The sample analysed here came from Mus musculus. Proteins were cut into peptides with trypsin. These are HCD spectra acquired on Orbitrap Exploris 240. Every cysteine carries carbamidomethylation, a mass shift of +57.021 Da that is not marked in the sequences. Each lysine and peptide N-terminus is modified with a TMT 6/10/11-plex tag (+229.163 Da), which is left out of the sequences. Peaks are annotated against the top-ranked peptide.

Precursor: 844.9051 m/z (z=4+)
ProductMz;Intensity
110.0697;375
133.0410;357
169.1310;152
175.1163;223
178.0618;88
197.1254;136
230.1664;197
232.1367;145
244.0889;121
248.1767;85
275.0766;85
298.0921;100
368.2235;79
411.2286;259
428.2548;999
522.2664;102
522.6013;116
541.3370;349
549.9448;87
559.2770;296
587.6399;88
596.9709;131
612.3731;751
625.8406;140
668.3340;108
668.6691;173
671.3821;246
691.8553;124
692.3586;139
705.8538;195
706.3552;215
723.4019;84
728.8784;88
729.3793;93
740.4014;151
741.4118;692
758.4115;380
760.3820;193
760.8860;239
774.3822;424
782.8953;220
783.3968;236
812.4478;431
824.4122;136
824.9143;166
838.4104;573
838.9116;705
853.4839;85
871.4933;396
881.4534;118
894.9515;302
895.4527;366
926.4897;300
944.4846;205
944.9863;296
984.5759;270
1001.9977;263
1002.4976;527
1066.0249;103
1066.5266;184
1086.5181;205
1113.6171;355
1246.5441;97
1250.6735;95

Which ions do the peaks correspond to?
{"175.1163": "y1+ +R", "232.1367": "y2+ +G", "428.2548": "y4+ +PV", "541.3370": "y5+ +L", "612.3731": "y6+ +A", "741.4118": "y7+ +E", "812.4478": "y8+ +A", "926.4897": "y9+ +N", "1086.5181": "y10+ +C", "1246.5441": "y11+ +C", "671.3821": "b4+", "758.4115": "b5+ +S", "871.4933": "b6+ +L", "984.5759": "b7+ +I", "1113.6171": "b8+ +E", "1250.6735": "b9+ +H", "625.8406": "b9++", "705.8538": "b10++ +C", "774.3822": "b11++ +H", "838.4104": "b12++ +Q", "559.2770": "b12+++", "894.9515": "b13++ +L", "596.9709": "b13+++", "944.4846": "b14++ +V", "1001.9977": "b15++ +D", "668.3340": "b15+++", "1066.0249": "b16++ +Q", "411.2286": "y4-NH3+", "723.4019": "y7-H2O+", "740.4014": "b5-H2O+", "853.4839": "b6-H2O+", "169.1310": "internal-PV-CO", "197.1254": "internal-PV", "244.0889": "internal-DQ", "275.0766": "internal-CN", "298.0921": "internal-HC", "110.0697": "immonium H", "133.0410": "immonium C(cam)", "230.1664": "intact tag", "668.6691": "b15+++ isotope", "706.3552": "b10++ isotope", "838.9116": "b12++ isotope", "895.4527": "b13++ isotope", "944.9863": "b14++ isotope", "1002.4976": "b15++ isotope", "1066.5266": "b16++ isotope"}

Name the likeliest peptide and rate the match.
AQLESLIEHCHQLVDQCCNAEALPVGR
Estimated confidence: almost certain, 99%

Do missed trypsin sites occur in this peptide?
No site was missed.

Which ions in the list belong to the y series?
y1, y2, y4, y5, y6, y7, y8, y9, y10 and y11.